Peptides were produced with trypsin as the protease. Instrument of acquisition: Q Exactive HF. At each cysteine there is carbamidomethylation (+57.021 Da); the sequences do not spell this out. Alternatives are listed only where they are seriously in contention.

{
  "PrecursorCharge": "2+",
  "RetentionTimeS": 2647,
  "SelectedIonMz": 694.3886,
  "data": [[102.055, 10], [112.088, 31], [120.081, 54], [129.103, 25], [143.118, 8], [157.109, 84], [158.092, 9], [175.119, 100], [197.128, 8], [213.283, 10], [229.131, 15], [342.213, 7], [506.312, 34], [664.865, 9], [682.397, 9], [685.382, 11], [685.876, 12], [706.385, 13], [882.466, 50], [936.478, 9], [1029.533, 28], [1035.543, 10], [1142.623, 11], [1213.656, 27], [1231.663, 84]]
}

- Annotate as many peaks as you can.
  [(175.119, "y1 +R"), (506.312, "y4 +FLA"), (706.385, "y6 +AE"), (936.478, "y8 +TE"), (1035.543, "y9 +V"), (1231.663, "y11 +PV"), (682.397, "b6"), (882.466, "b8 +AE"), (1029.533, "b9 +F"), (1142.623, "b10 +L"), (1213.656, "b11 +A"), (157.109, "y1-H2O"), (158.092, "y1-NH3"), (229.131, "y2-NH3"), (342.213, "y3-NH3"), (685.382, "prec-H2O^2"), (685.876, "prec-NH3^2"), (197.128, "internal-PV"), (102.055, "imm. E"), (112.088, "imm. R-NH3"), (120.081, "imm. F")]

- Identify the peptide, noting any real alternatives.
    RPVVTEAEFLAR | very strong